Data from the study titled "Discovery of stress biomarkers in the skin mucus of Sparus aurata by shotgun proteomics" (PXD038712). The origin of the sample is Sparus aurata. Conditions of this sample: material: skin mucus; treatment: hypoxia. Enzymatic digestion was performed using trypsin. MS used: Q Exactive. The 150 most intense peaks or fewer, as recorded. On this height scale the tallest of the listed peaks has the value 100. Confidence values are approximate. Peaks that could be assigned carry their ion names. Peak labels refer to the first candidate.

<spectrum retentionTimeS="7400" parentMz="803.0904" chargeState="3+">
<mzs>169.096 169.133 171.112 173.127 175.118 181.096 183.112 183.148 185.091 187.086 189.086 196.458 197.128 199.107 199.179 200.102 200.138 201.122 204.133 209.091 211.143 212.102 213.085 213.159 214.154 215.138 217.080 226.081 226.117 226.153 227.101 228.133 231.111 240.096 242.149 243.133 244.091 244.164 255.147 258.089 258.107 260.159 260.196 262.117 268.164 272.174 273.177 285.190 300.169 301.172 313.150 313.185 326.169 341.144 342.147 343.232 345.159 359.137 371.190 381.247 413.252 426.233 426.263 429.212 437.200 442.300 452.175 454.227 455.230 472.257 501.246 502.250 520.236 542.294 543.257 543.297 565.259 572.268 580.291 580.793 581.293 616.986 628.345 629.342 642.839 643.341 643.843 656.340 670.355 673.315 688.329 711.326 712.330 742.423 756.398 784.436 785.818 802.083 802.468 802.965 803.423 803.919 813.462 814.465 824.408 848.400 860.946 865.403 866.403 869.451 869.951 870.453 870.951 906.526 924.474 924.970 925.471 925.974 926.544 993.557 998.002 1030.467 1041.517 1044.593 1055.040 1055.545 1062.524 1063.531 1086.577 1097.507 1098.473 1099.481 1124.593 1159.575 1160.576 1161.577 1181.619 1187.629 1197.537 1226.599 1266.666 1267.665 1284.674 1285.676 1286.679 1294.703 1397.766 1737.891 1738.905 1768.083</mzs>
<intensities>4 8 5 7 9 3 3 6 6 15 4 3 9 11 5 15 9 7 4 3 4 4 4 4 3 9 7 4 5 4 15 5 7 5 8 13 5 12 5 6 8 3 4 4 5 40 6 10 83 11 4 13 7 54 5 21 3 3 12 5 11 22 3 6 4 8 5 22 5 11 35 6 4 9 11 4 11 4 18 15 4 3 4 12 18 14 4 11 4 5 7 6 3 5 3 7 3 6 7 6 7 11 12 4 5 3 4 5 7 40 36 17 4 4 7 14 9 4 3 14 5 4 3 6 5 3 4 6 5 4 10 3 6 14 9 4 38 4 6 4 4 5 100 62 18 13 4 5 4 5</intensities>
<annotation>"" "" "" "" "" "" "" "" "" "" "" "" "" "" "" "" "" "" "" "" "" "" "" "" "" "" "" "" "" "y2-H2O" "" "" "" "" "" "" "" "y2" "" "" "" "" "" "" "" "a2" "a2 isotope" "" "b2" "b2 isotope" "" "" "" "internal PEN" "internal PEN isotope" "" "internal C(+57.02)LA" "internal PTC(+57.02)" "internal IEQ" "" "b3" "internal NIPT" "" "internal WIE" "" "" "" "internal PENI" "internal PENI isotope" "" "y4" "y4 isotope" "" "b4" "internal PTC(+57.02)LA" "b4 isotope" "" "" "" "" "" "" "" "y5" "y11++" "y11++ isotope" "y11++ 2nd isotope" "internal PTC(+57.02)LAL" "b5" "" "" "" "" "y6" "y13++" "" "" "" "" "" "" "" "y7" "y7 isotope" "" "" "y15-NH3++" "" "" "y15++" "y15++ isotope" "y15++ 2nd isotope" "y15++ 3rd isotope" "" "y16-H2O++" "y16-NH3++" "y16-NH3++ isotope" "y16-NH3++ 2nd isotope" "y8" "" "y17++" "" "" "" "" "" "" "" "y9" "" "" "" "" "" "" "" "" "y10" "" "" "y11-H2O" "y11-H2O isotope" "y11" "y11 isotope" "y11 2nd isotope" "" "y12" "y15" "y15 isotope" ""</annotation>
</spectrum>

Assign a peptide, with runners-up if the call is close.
{"LWIEQPENIPTC(+57.02)LALKPC(+57.02)PK": "99%"}
Likely interfering peptide: AGALLGMSTSYIVPVK, charge 2, m/z 803.95; its peaks: b3 200.10, b4 313.19, y3 343.23, y4 442.30, y8 906.53, y9 993.56, y10 1124.59, y11 1181.62, y12 1294.70